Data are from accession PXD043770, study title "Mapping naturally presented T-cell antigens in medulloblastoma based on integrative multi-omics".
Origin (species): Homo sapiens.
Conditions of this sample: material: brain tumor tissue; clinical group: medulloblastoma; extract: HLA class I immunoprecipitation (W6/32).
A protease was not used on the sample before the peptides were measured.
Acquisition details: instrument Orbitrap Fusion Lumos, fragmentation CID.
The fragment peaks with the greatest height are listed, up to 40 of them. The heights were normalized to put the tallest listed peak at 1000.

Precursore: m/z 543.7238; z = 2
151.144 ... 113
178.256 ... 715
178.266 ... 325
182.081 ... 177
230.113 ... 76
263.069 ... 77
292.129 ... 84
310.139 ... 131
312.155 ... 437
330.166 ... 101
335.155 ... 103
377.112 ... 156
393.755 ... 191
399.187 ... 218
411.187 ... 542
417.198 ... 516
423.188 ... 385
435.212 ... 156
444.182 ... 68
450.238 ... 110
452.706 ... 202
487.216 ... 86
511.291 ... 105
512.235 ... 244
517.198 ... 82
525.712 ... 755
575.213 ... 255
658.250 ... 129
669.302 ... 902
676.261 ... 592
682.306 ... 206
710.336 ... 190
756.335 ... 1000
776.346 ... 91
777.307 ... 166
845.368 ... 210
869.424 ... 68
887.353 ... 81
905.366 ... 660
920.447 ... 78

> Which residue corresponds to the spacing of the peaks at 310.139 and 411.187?
Peak-to-peak difference 101.048; matches threonine (T), residue mass 101.048.

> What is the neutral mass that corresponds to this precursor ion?
Using (m/z − 1.00728) × 2, the mass is 1085.433 Da.

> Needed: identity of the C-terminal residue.
Tyrosine, Y.

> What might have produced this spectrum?
M(ox)DNPTTTQY
Chance of being right: 99%
Alternative assignments: none

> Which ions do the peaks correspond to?
b8	905.366
b6	676.261
y3	411.187
b5	575.213
y4	512.235
y6	710.336
y1	182.081
b7	777.307
b3	377.112
y2	310.139
b6-H2O	658.250
y2-H2O	292.129
b8-H2O	887.353
b2	263.069
Apparently also in the isolation window: DTISPYSRM(ox), charge 2, m/z 543.25; its peaks: b3 330.166, b4 417.198, y5 669.302, y6 756.335, b8 920.447